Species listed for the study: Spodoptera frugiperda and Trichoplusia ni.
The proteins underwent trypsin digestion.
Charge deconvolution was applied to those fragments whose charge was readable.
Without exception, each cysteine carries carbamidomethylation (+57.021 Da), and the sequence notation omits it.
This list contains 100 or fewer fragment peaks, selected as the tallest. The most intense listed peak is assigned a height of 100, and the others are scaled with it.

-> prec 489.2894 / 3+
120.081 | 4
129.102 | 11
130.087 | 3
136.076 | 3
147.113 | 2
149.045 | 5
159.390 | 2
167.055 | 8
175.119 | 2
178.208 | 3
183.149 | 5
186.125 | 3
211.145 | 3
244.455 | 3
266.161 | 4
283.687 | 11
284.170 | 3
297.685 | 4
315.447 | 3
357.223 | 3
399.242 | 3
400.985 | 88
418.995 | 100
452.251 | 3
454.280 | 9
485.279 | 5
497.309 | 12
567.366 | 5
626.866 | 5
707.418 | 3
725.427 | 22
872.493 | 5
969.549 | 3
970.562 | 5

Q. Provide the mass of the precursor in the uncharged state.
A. 1464.846 Da, obtained as 3 × (m/z − 1.00728).

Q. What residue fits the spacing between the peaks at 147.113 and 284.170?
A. They sit 137.057 apart, and that matches histidine (H) (residue mass 137.059).

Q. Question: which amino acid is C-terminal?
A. It is lysine (K).

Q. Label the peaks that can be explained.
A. 147.113 is y1+; 284.170 is y2+; 454.280 is y4+; 567.366 is y5+; 725.427 is y7+; 872.493 is y8+; 969.549 is y9+; 485.279 is y9++; 497.309 is b5+; 297.685 is b6++; 129.102 is y1-H2O+; 130.087 is y1-NH3+; 266.161 is y2-H2O+; 707.418 is y7-H2O+; 120.081 is Imm-F

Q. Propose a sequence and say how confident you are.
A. TGKPLPFGTLGIHK
Posterior probability: 99%

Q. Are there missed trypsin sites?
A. Missed cleavages: none.

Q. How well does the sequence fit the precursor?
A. Compared with the calculated m/z (489.2890), the error amounts to +0.7 ppm.